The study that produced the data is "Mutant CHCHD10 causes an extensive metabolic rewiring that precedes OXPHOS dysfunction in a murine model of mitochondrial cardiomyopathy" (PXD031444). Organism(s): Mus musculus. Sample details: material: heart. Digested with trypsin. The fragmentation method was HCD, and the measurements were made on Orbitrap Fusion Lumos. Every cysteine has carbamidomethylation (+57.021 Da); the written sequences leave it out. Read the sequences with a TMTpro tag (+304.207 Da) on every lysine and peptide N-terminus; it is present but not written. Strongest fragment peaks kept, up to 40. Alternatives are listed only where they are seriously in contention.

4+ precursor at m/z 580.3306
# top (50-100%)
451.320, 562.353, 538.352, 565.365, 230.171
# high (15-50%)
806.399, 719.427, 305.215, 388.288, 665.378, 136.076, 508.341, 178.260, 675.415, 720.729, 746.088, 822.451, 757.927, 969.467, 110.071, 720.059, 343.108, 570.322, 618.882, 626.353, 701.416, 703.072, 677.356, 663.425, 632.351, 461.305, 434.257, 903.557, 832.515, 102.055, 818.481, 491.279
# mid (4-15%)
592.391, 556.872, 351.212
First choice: EGWEYLKEHSK
Probability: 99%
Formula: C88[13C]21H167N19[15N]6O29 | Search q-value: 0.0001 | Protein match: MICOS complex subunit MIC13 (Micos13, Q8R404) | Position in protein: 109-119
Labelled peaks: 102.06 imm(E), 110.07 imm(H), 136.08 imm(Y), 305.22 intact tag, 434.26 b1, 451.32 y1, 491.28 b2, 538.35 y2, 618.88 y5++, 675.42 y3, 677.36 b3, 757.93 b7++, 806.40 b4, 822.45 b8++, 969.47 b5